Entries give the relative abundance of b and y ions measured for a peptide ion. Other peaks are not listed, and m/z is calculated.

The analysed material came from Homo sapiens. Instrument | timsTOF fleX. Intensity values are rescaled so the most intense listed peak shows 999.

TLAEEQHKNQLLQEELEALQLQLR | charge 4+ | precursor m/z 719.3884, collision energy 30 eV
288.203	299	y2
416.262	504	y3
485.788	250	y8^2+
529.346	999	y4
657.404	705	y5
671.372	201	y11^2+
703.375	397	b12^2+
735.402	93	y12^2+
767.405	245	b13^2+
770.488	421	y6
809.379	264	b7
831.926	274	b14^2+
841.525	705	y7
848.486	245	y14^2+
896.447	470	b15^2+
937.474	225	b8
952.989	519	b16^2+
970.568	235	y8
1017.511	348	b17^2+
1053.029	455	b18^2+
1083.652	215	y9
1109.571	220	b19^2+
1173.600	201	b20^2+
1405.743	289	b12

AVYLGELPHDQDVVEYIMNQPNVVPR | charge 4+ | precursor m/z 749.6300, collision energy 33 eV
334.176	669	b3
371.240	519	y3
447.260	190	b4
470.309	569	y4
584.352	629	y5
665.850	490	y11^2+
669.820	689	b12^2+
681.404	999	y6
746.408	500	b7
768.888	250	b14^2+
809.463	290	y7
886.954	519	y15^2+
923.506	370	y8
1054.546	420	y9
1167.630	519	y10

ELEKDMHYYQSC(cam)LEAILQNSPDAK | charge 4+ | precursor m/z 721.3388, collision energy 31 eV
430.230	120	y4
500.271	722	b4
517.262	999	y5
615.298	662	b5
631.305	951	y6
712.811	867	b11^2+
746.339	325	b6
759.363	999	y7
792.827	554	b12^2+
872.447	686	y8
913.890	337	b14^2+
949.408	650	b15^2+
985.531	795	y9
1005.950	855	b16^2+
1185.611	614	y11

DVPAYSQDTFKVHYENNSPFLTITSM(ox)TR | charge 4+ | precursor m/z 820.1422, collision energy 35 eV
469.752	278	y8^2+
510.234	428	y4
546.256	436	b5
591.813	563	y10^2+
611.282	999	y5
724.366	856	y6
761.346	174	b7
825.413	238	y7
826.391	206	b14^2+
938.498	206	y8
1004.955	460	b17^2+
1048.471	721	b18^2+
1085.566	278	y9
1151.070	357	y19^2+
1170.532	611	b20^2+
1182.619	412	y10
1227.074	507	b21^2+
1269.651	214	y11
1277.598	174	b22^2+

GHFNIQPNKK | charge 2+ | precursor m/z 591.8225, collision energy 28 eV
342.156	452	b3
456.199	511	b4
486.303	999	y4
569.283	262	b5
614.362	535	y5
697.342	666	b6
727.446	238	y6
841.489	583	y7
988.557	939	y8
1036.532	404	b9

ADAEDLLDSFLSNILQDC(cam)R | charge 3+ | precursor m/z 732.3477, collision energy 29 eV
578.235	986	y4
615.262	999	b6
691.319	575	y5
728.346	487	b7
918.446	799	y7
930.405	262	b9
1005.478	312	y8
1504.717	112	b14

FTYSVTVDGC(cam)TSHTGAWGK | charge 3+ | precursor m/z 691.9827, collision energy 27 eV
499.219	433	b4
581.259	496	y11^2+
598.287	142	b5
619.320	354	y6
638.772	519	y12^2+
688.307	779	y13^2+
738.830	999	y14^2+
788.365	150	y15^2+
831.881	393	y16^2+
913.412	841	y17^2+
913.430	496	b8
944.458	87	y9
963.936	456	y18^2+
1104.489	448	y10
1161.511	433	y11
1276.537	322	y12
1375.606	220	y13
1476.654	354	y14

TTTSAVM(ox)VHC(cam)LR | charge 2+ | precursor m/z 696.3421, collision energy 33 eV
448.234	999	y3
462.219	837	b5
561.288	624	b6
585.293	724	y4
684.361	375	y5
708.323	112	b7
807.392	774	b8
831.396	250	y6
930.465	562	y7
1001.502	400	y8
1088.534	749	y9
1104.481	312	b10
1189.582	287	y10